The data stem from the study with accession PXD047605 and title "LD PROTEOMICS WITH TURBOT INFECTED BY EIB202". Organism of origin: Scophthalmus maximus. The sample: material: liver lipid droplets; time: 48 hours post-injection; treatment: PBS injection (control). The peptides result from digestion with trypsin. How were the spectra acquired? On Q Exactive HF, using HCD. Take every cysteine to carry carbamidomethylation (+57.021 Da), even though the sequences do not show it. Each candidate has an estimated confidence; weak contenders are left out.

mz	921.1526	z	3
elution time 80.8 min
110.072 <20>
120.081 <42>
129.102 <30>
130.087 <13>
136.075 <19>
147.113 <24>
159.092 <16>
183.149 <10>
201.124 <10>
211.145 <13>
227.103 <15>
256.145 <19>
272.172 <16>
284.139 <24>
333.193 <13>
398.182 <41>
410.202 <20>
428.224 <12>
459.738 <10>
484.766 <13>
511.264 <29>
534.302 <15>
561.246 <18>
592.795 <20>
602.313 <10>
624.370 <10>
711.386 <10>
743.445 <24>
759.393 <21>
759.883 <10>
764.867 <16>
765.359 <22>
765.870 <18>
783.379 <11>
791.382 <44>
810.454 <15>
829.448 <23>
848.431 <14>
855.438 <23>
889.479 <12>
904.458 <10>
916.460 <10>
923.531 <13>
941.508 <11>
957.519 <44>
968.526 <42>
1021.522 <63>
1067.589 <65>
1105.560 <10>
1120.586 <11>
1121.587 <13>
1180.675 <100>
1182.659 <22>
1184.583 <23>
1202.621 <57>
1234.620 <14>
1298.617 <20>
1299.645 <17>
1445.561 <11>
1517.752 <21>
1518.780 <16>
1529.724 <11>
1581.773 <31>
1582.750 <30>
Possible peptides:
* KEPIGVCAIVIPWNYPLM[Oxidation]M[Oxidation]LAWK, 45%
* KEPLGVCAIVIPWNYPLM[Oxidation]M[Oxidation]LAWK, 45%
Observed mass: 2760.436 Da
Ion assignments (best match): 147.113 -> y1; 333.193 -> y2; 1021.522 -> y8; 511.264 -> y8^2; 1184.583 -> y9; 592.795 -> y9^2; 1298.617 -> y10; 1581.773 -> y12; 791.382 -> y12^2; 624.370 -> b6; 855.438 -> b8; 428.224 -> b8^2; 968.526 -> b9; 484.766 -> b9^2; 1067.589 -> b10; 534.302 -> b10^2; 1180.675 -> b11; 129.102 -> y1-18; 130.087 -> y1-17; 957.519 -> y8-64; 1120.586 -> y9-64; 1234.620 -> y10-64; 1517.752 -> y12-64; 1299.645 -> b22-17^2; 183.149 -> internal-PI-28; 211.145 -> internal-PI; 227.103 -> internal-EP; 256.145 -> internal-PW-28; 284.139 -> internal-PW; 398.182 -> internal-PWN; 561.246 -> internal-PWNY; 136.075 -> Y immonium; 159.092 -> W immonium; 1121.587 -> y9-64 13C